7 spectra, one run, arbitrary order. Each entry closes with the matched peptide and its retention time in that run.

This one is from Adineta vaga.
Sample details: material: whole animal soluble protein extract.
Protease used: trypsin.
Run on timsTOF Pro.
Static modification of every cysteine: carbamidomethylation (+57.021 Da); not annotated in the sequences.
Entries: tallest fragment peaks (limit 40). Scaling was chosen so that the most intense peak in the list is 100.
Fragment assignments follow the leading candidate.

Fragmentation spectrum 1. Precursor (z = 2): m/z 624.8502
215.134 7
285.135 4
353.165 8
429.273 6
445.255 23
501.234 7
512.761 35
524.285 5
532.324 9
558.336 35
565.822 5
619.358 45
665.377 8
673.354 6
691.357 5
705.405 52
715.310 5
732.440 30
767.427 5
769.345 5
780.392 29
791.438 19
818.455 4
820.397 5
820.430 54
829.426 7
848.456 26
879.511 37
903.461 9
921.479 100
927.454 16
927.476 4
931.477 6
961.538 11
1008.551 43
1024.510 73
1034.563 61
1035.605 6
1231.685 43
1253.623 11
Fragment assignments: y4 445.255, y5 +I 558.336, y6 +F 705.405, y7 +D 820.430, y8 +T 921.479, y9 +L 1034.563, b4 429.273, y8-H2O 903.461, b6-H2O 673.354
Suggested sequence: TLLTDFIGNVR
Estimated confidence: 99%
RT (min): 78.4

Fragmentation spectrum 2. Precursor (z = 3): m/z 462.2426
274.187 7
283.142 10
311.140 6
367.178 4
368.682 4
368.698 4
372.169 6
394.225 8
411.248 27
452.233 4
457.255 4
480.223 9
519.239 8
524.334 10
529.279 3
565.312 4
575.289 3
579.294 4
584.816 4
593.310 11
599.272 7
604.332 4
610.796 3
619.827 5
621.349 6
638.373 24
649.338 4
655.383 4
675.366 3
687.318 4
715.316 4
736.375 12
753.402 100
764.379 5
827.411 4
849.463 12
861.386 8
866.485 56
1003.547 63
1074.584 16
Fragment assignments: y2 +VR 274.187, y3 +H 411.248, y4 +L 524.334, y5 +N 638.373, y6 +D 753.402, y7 +I 866.485, y8 +H 1003.547, y9 +A 1074.584, b2 +FY 311.140, b4 +AH 519.239, b7 +IDN 861.386, y3-NH3 394.225, y5-NH3 621.349, y6-NH3 736.375, y7-NH3 849.463, y9-NH3++ 529.279, a2 283.142, int YAH 372.169, int HIDN 480.223
Suggested sequence: FYAHIDNLHVR
Estimated confidence: 99%
RT (min): 34.0

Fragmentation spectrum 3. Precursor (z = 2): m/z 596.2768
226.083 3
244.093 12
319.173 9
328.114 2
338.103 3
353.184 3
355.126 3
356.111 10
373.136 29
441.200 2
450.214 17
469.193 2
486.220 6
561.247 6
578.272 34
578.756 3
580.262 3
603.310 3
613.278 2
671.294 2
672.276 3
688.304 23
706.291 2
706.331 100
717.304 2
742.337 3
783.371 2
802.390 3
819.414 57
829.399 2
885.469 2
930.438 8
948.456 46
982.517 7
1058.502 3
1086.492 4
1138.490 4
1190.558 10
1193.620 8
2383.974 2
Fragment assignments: y3 +SGR 319.173, y4 +M 450.214, y5 +Q 578.272, y6 +Q 706.331, y7 +I 819.414, y8 +E 948.456, b2 +DQ 244.093, b3 +E 373.136, b4 +I 486.220, b6 +QQ 742.337, y5-NH3 561.247, y7-NH3 802.390, y9-H2O 1058.502, b2-H2O 226.083, b3-H2O 355.126, b3-NH3 356.111, b4-NH3 469.193
Suggested sequence: DQEIQQMSGR
Estimated confidence: 99%
RT (min): 19.8

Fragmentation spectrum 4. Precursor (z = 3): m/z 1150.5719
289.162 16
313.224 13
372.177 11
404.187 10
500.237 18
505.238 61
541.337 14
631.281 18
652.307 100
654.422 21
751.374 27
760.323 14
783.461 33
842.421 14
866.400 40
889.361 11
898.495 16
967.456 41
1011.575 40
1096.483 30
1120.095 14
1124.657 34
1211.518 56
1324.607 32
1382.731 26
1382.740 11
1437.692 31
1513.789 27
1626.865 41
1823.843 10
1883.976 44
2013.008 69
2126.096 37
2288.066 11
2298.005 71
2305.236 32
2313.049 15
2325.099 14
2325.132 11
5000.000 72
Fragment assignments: y2 +NR 289.162, y3 +D 404.187, y4 +T 505.238, y5 +F 652.307, y6 +V 751.374, y7 +D 866.400, y8 +T 967.456, y9 +E 1096.483, y10 +D 1211.518, y11 +I 1324.607, y12 +I 1437.692, y15 +QEE 1823.843, b6 541.337, b7 +L 654.422, b8 +E 783.461, b9 +D 898.495, b10 +I 1011.575, b11 +I 1124.657, b13 +EE 1382.740, b14 +M 1513.789, b15 +I 1626.865, b17 +QE 1883.976, b18 +E 2013.008, b19 +I 2126.096, int IEE 372.177, int IQEE 500.237
Suggested sequence: AVGIVTLEDIIEEMIQEEIIDETDVFTDNR
Estimated confidence: 99%
RT (min): 103.8

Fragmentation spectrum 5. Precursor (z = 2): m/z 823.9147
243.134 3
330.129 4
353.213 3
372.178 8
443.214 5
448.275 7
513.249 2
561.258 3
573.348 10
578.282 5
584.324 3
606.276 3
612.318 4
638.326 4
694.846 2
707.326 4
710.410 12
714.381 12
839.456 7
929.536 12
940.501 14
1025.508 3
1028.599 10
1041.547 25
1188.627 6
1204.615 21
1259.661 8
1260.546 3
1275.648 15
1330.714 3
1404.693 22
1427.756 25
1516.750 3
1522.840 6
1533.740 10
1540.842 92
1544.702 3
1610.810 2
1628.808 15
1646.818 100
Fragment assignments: y4 573.348, y5 +H 710.410, y6 +E 839.456, y7 +T 940.501, y8 +T 1041.547, y9 +Y 1204.615, y10 +A 1275.648, y10++ 638.326, y11 +E 1404.693, y12 +E 1533.740, b2 +LE 243.134, b3 +E 372.178, b4 +A 443.214, b5 +Y 606.276, b6 +T 707.326, b10 1260.546, a5 578.282, prec 1646.818, int EEA 330.129
Suggested sequence: LEEAYTTEHWLVR
Estimated confidence: 99%
RT (min): 49.3

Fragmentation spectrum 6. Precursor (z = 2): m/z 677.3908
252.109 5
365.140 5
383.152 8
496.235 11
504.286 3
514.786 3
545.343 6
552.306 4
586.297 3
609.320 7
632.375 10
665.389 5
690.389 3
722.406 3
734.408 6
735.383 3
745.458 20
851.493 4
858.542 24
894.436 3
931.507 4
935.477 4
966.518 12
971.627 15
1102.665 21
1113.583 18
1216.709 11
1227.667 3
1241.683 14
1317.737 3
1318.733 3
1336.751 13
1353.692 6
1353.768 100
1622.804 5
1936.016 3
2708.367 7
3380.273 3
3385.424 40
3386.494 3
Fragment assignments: y5 545.343, y6 +S 632.375, y7 +L 745.458, y8 +I 858.542, y9 +I 971.627, y10 +M 1102.665, y11 +N 1216.709, b2 +HN 252.109, b3 +M 383.152, b4 +I 496.235, b5 +I 609.320, b6 +L 722.406, b3-H2O 365.140, prec 1353.768
Suggested sequence: HNMIILSGLVTR
Estimated confidence: 99%
Apparently also in the isolation window: IKFDSVIYIEK [z=2] - b4 504.286, y4 552.306, y5 665.389, y7 851.493, y8 966.518, y9 1113.583, y10 1241.683
RT (min): 55.4

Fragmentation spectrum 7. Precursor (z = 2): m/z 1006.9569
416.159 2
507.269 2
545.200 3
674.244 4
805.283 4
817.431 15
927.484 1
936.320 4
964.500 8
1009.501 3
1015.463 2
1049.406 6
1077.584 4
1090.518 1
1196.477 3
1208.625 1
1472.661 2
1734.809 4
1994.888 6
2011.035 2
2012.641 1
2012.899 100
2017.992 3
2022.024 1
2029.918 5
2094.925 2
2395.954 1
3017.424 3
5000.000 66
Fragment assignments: y4 507.269, y7 +PNV 817.431, y8 +F 964.500, y9 +L 1077.584, y10 +M 1208.625, y14 1734.809, b3 +YDH 416.159, b4 +E 545.200, b5 +E 674.244, b6 +M 805.283, b7 +M 936.320, b8 +L 1049.406, b9 +F 1196.477, prec 2012.899
Suggested sequence: YDHEEMMLFPNVGFQR
Estimated confidence: 99%
RT (min): 72.5